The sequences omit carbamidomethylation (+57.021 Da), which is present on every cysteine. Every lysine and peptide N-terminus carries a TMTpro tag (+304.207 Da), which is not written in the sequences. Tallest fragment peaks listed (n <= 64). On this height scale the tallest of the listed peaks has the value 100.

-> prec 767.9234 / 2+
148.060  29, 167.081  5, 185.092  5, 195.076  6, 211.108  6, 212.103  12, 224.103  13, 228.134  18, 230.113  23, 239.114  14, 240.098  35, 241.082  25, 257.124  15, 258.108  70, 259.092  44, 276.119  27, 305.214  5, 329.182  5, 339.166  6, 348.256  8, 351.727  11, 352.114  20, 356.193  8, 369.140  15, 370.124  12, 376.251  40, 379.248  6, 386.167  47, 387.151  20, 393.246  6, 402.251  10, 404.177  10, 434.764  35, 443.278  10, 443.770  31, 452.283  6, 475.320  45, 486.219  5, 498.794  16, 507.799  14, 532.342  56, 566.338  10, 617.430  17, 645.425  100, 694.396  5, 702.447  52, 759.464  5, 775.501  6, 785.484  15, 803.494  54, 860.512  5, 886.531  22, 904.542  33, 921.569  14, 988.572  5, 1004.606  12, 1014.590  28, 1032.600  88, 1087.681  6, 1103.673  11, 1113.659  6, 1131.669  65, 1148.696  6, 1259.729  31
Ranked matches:
1) AVGIGTTQVQQE (almost certain)
Modified residues: only the fixed ones; Molecular formula: C59[13C]7H112N16[15N]2O23; Error: -0.1 ppm; Intensity explained: 74%; Bonds covered: 11 of 11; Taxon: Mus musculus; Neutral mass: 1533.832 Da; Order taken from the database: none
Peak labels: 148.060: y1, 276.119: y2, 404.177: y3, 376.251: b1, 475.320: b2, 532.342: b3, 645.425: b4, 702.447: b5, 803.494: b6, 904.542: b7, 1032.600: b8, 1131.669: b9, 1259.729: b10, 258.108: y2-H2O, 259.092: y2-NH3, 386.167: y3-H2O, 387.151: y3-NH3, 486.219: y4-NH3, 785.484: b6-H2O, 886.531: b7-H2O, 1014.590: b8-H2O, 1113.659: b9-H2O, 348.256: a1, 617.430: a4, 775.501: a6, 1004.606: a8, 1103.673: a9, 212.103: internal TQ-H2O, 228.134: internal QV, 230.113: internal TQ, 257.124: internal QQ, 329.182: internal TQV, 356.193: internal QVQ, 305.214: intact tag

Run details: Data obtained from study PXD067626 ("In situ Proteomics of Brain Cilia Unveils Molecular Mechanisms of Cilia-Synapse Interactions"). Species of origin: Mus musculus. Conditions of this sample: extract: streptavidin-enriched biotinylated proteins; fraction: fraction 4. Peptides were produced with trypsin as the protease. Fragment ions were generated by HCD.